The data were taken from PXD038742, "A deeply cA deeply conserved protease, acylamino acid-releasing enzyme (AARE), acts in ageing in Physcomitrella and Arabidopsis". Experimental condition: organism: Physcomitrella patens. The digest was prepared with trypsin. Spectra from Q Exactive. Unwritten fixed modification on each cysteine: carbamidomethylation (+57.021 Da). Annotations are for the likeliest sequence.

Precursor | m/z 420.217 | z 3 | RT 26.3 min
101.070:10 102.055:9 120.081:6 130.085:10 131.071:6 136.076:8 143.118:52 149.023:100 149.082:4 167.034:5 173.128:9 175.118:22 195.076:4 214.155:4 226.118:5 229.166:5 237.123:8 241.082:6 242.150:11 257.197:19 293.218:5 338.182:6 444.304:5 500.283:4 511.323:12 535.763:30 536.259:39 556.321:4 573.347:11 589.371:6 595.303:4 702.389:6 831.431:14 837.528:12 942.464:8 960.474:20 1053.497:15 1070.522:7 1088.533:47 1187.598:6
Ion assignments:
175.118,y1
444.304,y3
573.347,y4
702.389,y5
831.431,y6
960.474,y7
1088.533,y8
1187.598,y9
556.321,y4-NH3
942.464,y7-H2O
1070.522,y8-H2O
535.763,y8-H2O 2+
536.259,y8-NH3 2+
143.118,a2
101.070,imm(Q)
102.055,imm(E)
Best hit: AVQEEEERIR (99%)
Mods: none; Calculated monoisotopic mass: 1257.6313 Da; Bond coverage: 8 of 9; Protein: CRM domain-containing protein (LOC112290331, A0A2K1JMB7); Location: 636-645; Measured neutral mass: 1257.629 Da